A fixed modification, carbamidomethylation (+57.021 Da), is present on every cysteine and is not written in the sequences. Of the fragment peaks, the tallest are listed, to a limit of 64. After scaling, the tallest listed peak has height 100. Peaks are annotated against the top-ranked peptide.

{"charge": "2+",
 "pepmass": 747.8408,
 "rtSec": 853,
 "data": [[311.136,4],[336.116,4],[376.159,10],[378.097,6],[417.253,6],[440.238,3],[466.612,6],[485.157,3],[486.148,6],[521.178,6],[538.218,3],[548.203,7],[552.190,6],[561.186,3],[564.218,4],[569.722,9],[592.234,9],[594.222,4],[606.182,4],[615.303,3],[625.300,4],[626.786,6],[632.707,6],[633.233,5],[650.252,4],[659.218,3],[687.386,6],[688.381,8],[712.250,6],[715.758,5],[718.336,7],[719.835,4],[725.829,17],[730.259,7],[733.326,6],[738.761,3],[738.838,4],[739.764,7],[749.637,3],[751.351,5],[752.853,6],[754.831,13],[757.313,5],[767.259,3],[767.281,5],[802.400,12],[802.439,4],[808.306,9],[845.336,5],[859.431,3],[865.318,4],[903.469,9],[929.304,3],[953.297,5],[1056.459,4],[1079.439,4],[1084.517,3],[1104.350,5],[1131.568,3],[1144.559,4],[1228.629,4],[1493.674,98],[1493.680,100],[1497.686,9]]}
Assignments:
417.253 → y(4)+
687.386 → y(7)+
802.400 → y(8)+
903.469 → y(9)+
1056.459 → y(10)+
626.786 → y(12)++
592.234 → b(5)+
808.306 → b(7)+
738.838 → precursor-H2O++
Ranked matches:
  NQPVETDAAQQAAK and an aluminium ion in place of three protons (+23.958 Da), position not fixed by the fragments [0.40]
  something else [0.60]
Measured neutral mass: 1493.667 Da

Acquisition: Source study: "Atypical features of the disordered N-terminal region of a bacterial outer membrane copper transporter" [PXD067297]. Sample: Caulobacter vibrioides NA1000. Sample conditions: strain: NA1000; medium: PYE. Proteins were proteolysed with trypsin. The mass spectrometer used for acquisition was timsTOF Pro.